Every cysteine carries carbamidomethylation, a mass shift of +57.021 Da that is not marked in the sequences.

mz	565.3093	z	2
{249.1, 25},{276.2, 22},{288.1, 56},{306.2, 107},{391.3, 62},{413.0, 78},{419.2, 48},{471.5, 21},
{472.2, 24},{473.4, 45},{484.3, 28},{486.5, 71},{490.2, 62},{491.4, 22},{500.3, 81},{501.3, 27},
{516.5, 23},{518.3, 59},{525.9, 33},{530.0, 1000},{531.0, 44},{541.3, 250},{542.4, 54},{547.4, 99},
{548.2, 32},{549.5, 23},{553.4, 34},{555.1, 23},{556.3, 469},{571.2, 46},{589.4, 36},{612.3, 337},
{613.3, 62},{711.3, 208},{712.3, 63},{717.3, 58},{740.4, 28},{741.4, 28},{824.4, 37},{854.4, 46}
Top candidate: GTFLVAGAHTR (near certain, 99%)
Calculated mass: 1128.6040 Da | Mass error: +0.0 ppm | Cleavages seen: 7 of 10 | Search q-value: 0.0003 | Order not fixed by the main ion series: G1-F3, T10-R11
Identified fragments: 276.2 y2, 288.1 b3-H2O, 306.2 b3, 391.3 a4, 419.2 b4, 484.3 y4, 490.2 a5, 500.3 b5-H2O, 501.3 b5-H2O M+1, 518.3 b5, 541.3 y5, 542.4 y5 M+1, 556.3 p-H2O^2+, 571.2 b6-H2O, 589.4 b6, 612.3 y6, 613.3 y6 M+1, 711.3 y7, 712.3 y7 M+1, 717.3 b8, 824.4 y8, 854.4 b9

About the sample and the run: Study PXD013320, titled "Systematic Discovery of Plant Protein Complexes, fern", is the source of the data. This sample is of Ceratopteris richardii origin. Sample details: run type: fraction series; material: frond extract; extract: native extract, size exclusion chromatography. Enzyme: trypsin. These spectra were measured on Orbitrap Fusion. Fragment masses are of low resolution, good to about 0.5 m/z.